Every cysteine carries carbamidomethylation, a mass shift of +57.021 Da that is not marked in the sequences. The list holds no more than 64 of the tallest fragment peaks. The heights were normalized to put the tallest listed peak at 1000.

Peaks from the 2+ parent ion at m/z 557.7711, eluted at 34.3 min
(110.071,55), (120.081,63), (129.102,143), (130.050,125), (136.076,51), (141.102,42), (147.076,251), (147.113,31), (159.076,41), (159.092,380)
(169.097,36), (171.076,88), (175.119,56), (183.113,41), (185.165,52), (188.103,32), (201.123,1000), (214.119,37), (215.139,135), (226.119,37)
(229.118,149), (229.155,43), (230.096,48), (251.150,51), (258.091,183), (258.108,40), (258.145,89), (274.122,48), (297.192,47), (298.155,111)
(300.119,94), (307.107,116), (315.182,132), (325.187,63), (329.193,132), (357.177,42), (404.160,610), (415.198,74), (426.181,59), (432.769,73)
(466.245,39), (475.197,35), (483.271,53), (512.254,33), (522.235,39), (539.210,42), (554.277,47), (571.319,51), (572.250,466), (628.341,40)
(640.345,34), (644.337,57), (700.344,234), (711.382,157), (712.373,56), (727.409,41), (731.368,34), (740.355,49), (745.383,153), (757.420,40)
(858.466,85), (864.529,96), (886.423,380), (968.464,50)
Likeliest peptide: DIWKPAPCQ
Confidence: 0.99
Modifications: only the fixed ones
Elemental formula: C50H75N13O14S
Precursor mass error: -0.1 ppm
Explained intensity: 65%
Backbone bonds with an ion: 7 of 8
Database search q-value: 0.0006
Source protein: Collagen alpha-2(V) chain (COL5A2, P05997)
Species: Homo sapiens
Measured neutral mass: 1113.528 Da
Peptide ends: one end was not made by the enzyme
Residues whose order the peaks leave open: D1-I2
Matched peaks: y1-NH3 (130.050), internal-PA-CO (141.102), y1 (147.076), imm(W) (159.092), internal-PA (169.097), a2 (201.123), b2 (229.118), internal-PC-CO (230.096), internal-PC (258.091), internal-KPA (297.192), y2 (307.107), internal-WK (315.182), y3 (404.160), b3 (415.198), internal-PAPC (426.181), y4 (475.197), internal-WKPA (483.271), y5 (572.250), b5 (640.345), y6 (700.344), b6 (711.382), y7 (886.423), b8 (968.464)

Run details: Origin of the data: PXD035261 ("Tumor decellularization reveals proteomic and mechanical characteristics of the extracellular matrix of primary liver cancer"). The specimen is from Homo sapiens. The study characterizes the extracellular matrix of primary liver cancers (hepatocellular carcinoma and cholangiocarcinoma) by decellularizing tumor and adjacent liver tissue and profiling the matrix proteome, alongside mechanical testing. Tumor and adjacent non-tumor matrix scaffolds from patients were analyzed by label-free proteomics, some with repeat injections. Digestion was done with trypsin. Which instrument and fragmentation? Orbitrap Fusion Lumos and HCD.